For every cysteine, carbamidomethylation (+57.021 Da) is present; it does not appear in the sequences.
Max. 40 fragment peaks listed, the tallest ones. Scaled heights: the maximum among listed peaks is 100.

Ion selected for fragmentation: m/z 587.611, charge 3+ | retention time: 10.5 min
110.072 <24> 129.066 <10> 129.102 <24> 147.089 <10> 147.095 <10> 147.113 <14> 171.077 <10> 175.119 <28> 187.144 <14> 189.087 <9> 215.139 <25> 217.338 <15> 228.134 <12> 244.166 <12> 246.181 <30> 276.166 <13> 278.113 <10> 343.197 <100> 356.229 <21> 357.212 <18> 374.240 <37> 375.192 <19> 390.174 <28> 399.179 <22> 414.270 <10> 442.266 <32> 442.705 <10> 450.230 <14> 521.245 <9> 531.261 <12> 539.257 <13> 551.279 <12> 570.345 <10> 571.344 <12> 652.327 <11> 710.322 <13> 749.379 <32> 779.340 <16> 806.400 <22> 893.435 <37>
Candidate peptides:
#1 HNSTVGNSASGPTTTSSR | very high
Mods: none | Matched intensity: 39% | Cleavages seen: 10 of 17 | From protein: Transcription initiation factor IIF subunit alpha (A0A0F7SHP8) | Position in protein: 582-599
Marked peaks:
110.072 <24>[imm(H)] 129.066 <10>[?] 129.102 <24>[?] 147.089 <10>[?] 147.095 <10>[?] 147.113 <14>[?] 171.077 <10>[?] 175.119 <28>[y1] 187.144 <14>[?] 189.087 <9>[?] 215.139 <25>[?] 217.338 <15>[?] 228.134 <12>[?] 244.166 <12>[?] 246.181 <30>[?] 276.166 <13>[?] 278.113 <10>[?] 343.197 <100>[?] 356.229 <21>[?] 357.212 <18>[?] 374.240 <37>[?] 375.192 <19>[y7^2] 390.174 <28>[b8-18^2] 399.179 <22>[b8^2] 414.270 <10>[?] 442.266 <32>[?] 442.705 <10>[?] 450.230 <14>[y4] 521.245 <9>[b5-18] 531.261 <12>[?] 539.257 <13>[b5] 551.279 <12>[y5] 570.345 <10>[?] 571.344 <12>[?] 652.327 <11>[y6] 710.322 <13>[b7] 749.379 <32>[y7] 779.340 <16>[b8-18] 806.400 <22>[y8] 893.435 <37>[y9]

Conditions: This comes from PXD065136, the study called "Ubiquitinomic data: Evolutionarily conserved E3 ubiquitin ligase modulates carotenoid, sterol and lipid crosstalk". Species sampled: Phaffia rhodozyma. The protein sample was treated with trypsin for digestion. Instrument: Q Exactive HF-X, HCD.